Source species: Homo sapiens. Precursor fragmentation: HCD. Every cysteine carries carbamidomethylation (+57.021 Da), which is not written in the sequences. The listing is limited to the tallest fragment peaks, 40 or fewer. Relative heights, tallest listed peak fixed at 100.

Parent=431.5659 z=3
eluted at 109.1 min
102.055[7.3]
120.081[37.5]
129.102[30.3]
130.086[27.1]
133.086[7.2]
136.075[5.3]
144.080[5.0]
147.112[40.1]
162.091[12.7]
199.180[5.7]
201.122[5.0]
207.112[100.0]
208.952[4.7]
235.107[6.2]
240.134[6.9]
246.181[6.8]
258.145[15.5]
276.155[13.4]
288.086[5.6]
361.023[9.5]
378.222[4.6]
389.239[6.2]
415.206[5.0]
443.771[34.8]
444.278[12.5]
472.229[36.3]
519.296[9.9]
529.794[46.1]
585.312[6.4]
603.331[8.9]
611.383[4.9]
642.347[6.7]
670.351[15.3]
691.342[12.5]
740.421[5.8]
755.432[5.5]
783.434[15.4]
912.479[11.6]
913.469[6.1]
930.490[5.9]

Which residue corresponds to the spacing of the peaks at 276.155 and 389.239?
The step is 113.084; leucine or isoleucine (L/I) has residue mass 113.084 and matches it.

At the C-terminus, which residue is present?
Lysine (K).

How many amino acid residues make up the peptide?
Its length is 11 residues.

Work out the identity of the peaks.
y1 +K = 147.112, y2 +E = 276.155, y3 +I = 389.239, y7(2+) = 443.771, y9(2+) +GD = 529.794, y10(2+) +F = 603.331, b2 +SF = 235.107, y1-H2O = 129.102, y1-NH3 = 130.086, y2-H2O = 258.145, a2 = 207.112, Imm-E = 102.055, Imm-F = 120.081

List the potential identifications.
SFGDDRLLIEK
Confidence: 0.99

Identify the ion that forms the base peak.
m/z 207.112 corresponds to a2, i.e. the first 2 residues (SF), charge 1+, minus CO.

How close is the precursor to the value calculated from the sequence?
m/z calculated: 431.5663. Resulting error: -1.0 ppm.

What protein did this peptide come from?
Propionyl-CoA carboxylase alpha chain, mitochondrial (PCCA, P05165), residues 252 to 262.